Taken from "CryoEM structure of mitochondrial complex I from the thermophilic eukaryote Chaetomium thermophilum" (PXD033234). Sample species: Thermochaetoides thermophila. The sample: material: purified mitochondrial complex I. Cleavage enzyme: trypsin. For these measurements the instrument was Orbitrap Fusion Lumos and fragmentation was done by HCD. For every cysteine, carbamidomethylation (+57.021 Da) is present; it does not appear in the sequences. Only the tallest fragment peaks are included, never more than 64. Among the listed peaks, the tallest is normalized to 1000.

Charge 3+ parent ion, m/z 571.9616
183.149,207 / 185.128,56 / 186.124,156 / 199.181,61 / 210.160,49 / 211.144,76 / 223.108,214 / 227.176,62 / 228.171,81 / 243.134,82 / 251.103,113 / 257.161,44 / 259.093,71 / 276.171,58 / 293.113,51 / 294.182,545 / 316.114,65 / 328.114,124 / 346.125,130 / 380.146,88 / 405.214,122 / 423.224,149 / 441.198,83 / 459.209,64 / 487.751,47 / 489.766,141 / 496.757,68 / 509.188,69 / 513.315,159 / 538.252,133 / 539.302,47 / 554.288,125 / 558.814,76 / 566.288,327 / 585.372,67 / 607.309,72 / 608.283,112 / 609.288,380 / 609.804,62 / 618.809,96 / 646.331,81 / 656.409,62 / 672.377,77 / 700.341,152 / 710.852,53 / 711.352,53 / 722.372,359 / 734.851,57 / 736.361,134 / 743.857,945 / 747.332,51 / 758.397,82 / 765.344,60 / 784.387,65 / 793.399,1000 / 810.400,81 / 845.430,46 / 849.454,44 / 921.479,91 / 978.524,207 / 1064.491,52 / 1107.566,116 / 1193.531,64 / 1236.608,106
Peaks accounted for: 294.182 -> y2 +FK | 423.224 -> y3 +E | 538.252 -> y4 +D | 609.288 -> y5 +A | 722.372 -> y6 +L | 978.524 -> y9 +GKA | 489.766 -> y9 2+ | 1107.566 -> y10 +E | 554.288 -> y10 2+ | 1236.608 -> y11 +E | 618.809 -> y11 2+ | 700.341 -> y12 2+ +Y | 743.857 -> y13 2+ +S | 228.171 -> b2 +KV | 607.309 -> b5 +SYE | 496.757 -> b9 2+ | 646.331 -> b12 2+ +LAD | 710.852 -> b13 2+ +E | 784.387 -> b14 2+ +F | 276.171 -> y2-H2O | 405.214 -> y3-H2O | 609.804 -> y11-H2O 2+ | 734.851 -> y13-H2O 2+ | 210.160 -> b2-H2O | 211.144 -> b2-NH3 | 487.751 -> b9-H2O 2+ | 566.288 -> parent-NH3 3+ | 185.128 -> int. AL | 186.124 -> int. GK | 223.108 -> int. SY-CO | 251.103 -> int. SY | 257.161 -> int. GKA | 259.093 -> int. EE | 293.113 -> int. YE | 316.114 -> int. EEG | 380.146 -> int. SYE | 509.188 -> int. SYEE | 711.352 -> b13 2+ isotope
Leading candidate: KVSYEEGKALADEFK, secure
Modified residues: none | Calculated mass: 1712.8621 Da | Share of listed intensity explained: 64% | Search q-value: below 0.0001 | Source protein: Ras-like protein (CTHT_0039070, G0S3W0) | Position in protein: 130-144 | Taxon: Chaetomium thermophilum